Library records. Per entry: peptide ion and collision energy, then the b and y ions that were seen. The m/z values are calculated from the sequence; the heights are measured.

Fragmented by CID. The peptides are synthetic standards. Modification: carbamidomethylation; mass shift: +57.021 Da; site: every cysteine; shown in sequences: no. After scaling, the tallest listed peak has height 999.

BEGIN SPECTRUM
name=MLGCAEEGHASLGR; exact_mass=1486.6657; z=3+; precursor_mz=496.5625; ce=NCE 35
| mass/charge | Intensity | Annotation |
| ---: | ---: | ---: |
| 245.13 | 70 | b2 |
| 349.19 | 20 | y7++ |
| 413.71 | 10 | y8++ |
| 478.23 | 30 | y9++ |
| 513.75 | 30 | y10++ |
| 593.77 | 40 | y11++ |
| 622.28 | 999 | y12++ |
| 678.82 | 230 | y13++ |
END SPECTRUM

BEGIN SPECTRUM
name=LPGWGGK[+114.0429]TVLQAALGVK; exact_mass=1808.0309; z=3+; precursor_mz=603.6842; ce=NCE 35
| mass/charge | Intensity | Annotation |
| ---: | ---: | ---: |
| 211.14 | 20 | b2 |
| 244.17 | 20 | y5++ |
| 268.17 | 20 | b3 |
| 303.20 | 80 | y3 |
| 343.71 | 30 | y7++ |
| 400.26 | 110 | y8++ |
| 405.72 | 30 | b7++ |
| 416.29 | 70 | y4 |
| 449.79 | 50 | y9++ |
| 454.24 | 130 | b4 |
| 456.24 | 50 | b8++ |
| 487.32 | 200 | y5 |
| 500.31 | 40 | y10++ |
| 505.77 | 180 | b9++ |
| 511.27 | 70 | b5 |
| 558.36 | 480 | y6 |
| 562.32 | 270 | b10++ |
| 568.29 | 50 | b6 |
| 621.38 | 20 | y11++ |
| 626.35 | 70 | b11++ |
| 649.89 | 40 | y12++ |
| 661.86 | 60 | b12++ |
| 678.40 | 220 | y13++ |
| 686.42 | 719 | y7 |
| 697.38 | 90 | b13++ |
| 753.92 | 50 | b14++ |
| 771.44 | 50 | y14++ |
| 782.44 | 80 | b15++ |
| 799.50 | 999 | y8 |
| 810.43 | 140 | b7 |
| 831.97 | 120 | b16++ |
| 848.48 | 210 | y16++ |
| 898.57 | 100 | y9 |
| 911.47 | 60 | b8 |
| 999.62 | 40 | y10 |
| 1010.54 | 110 | b9 |
| 1123.63 | 20 | b10 |
END SPECTRUM

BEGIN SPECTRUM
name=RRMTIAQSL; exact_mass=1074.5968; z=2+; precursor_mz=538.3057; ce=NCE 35
| mass/charge | Intensity | Annotation |
| ---: | ---: | ---: |
| 219.13 | 150 | y2 |
| 273.15 | 50 | b4++ |
| 313.21 | 100 | b2 |
| 329.69 | 100 | b5++ |
| 347.19 | 100 | y3 |
| 365.21 | 200 | b6++ |
| 429.24 | 949 | b7++ |
| 444.25 | 100 | b3 |
| 460.26 | 100 | y8++ |
| 472.76 | 999 | b8++ |
| 531.31 | 50 | y5 |
| 545.30 | 50 | b4 |
| 857.48 | 50 | b7 |
END SPECTRUM

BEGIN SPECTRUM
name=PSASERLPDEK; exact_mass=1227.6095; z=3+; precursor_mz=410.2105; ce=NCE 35
| mass/charge | Intensity | Annotation |
| ---: | ---: | ---: |
| 147.11 | 20 | y1 |
| 185.09 | 40 | b2 |
| 256.13 | 10 | b3 |
| 276.16 | 340 | y2 |
| 314.66 | 20 | b6++ |
| 343.16 | 10 | b4 |
| 371.20 | 50 | b7++ |
| 379.21 | 10 | y6++ |
| 391.18 | 20 | y3 |
| 443.74 | 30 | y7++ |
| 477.24 | 999 | b9++ |
| 487.25 | 30 | y8++ |
| 488.24 | 10 | y4 |
| 522.77 | 110 | y9++ |
| 541.76 | 60 | b10++ |
| 566.29 | 250 | y10++ |
| 741.39 | 30 | b7 |
END SPECTRUM

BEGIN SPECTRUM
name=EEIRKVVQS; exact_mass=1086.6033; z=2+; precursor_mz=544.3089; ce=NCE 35
| mass/charge | Intensity | Annotation |
| ---: | ---: | ---: |
| 234.11 | 179 | y2 |
| 259.09 | 45 | b2 |
| 328.69 | 30 | b5++ |
| 333.18 | 89 | y3 |
| 372.18 | 30 | b3 |
| 378.22 | 30 | b6++ |
| 415.27 | 999 | y7++ |
| 427.76 | 45 | b7++ |
| 432.25 | 45 | y4 |
| 479.79 | 328 | y8++ |
| 491.79 | 403 | b8++ |
| 528.28 | 89 | b4 |
| 560.34 | 60 | y5 |
| 656.37 | 119 | b5 |
| 716.44 | 75 | y6 |
| 755.44 | 358 | b6 |
| 829.53 | 89 | y7 |
| 854.51 | 537 | b7 |
END SPECTRUM

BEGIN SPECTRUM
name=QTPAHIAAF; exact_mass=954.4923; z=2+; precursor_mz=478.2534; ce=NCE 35
| mass/charge | Intensity | Annotation |
| ---: | ---: | ---: |
| 166.09 | 999 | y1 |
| 230.11 | 274 | b2 |
| 237.12 | 709 | y2 |
| 279.66 | 16 | y5++ |
| 308.16 | 145 | y3 |
| 315.17 | 48 | y6++ |
| 324.68 | 32 | b6++ |
| 360.20 | 113 | b7++ |
| 363.70 | 435 | y7++ |
| 395.71 | 644 | b8++ |
| 398.20 | 48 | b4 |
| 414.22 | 81 | y8++ |
| 421.24 | 354 | y4 |
| 535.26 | 16 | b5 |
| 558.30 | 64 | y5 |
| 629.34 | 32 | y6 |
| 648.35 | 81 | b6 |
| 719.38 | 177 | b7 |
| 726.39 | 838 | y7 |
| 790.42 | 290 | b8 |
| 827.44 | 81 | y8 |
END SPECTRUM

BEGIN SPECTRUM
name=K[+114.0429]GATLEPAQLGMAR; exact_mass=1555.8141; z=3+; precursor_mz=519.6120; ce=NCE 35
| mass/charge | Intensity | Annotation |
| ---: | ---: | ---: |
| 175.12 | 20 | y1 |
| 246.16 | 40 | y2 |
| 274.15 | 30 | y5++ |
| 338.18 | 70 | y6++ |
| 357.69 | 130 | b6++ |
| 371.20 | 10 | b3 |
| 373.70 | 20 | y7++ |
| 377.20 | 90 | y3 |
| 406.22 | 90 | b7++ |
| 422.23 | 999 | y8++ |
| 434.22 | 779 | y4 |
| 441.74 | 210 | b8++ |
| 472.25 | 60 | b4 |
| 486.75 | 50 | y9++ |
| 505.77 | 340 | b9++ |
| 543.29 | 20 | y10++ |
| 547.30 | 320 | y5 |
| 562.31 | 609 | b10++ |
| 585.34 | 130 | b5 |
| 590.82 | 130 | b11++ |
| 593.82 | 30 | y11++ |
| 657.85 | 170 | y13++ |
| 675.36 | 210 | y6 |
| 691.86 | 60 | b13++ |
| 714.38 | 689 | b6 |
| 746.40 | 20 | y7 |
| 843.45 | 150 | y8 |
| 882.47 | 60 | b8 |
| 1010.53 | 20 | b9 |
END SPECTRUM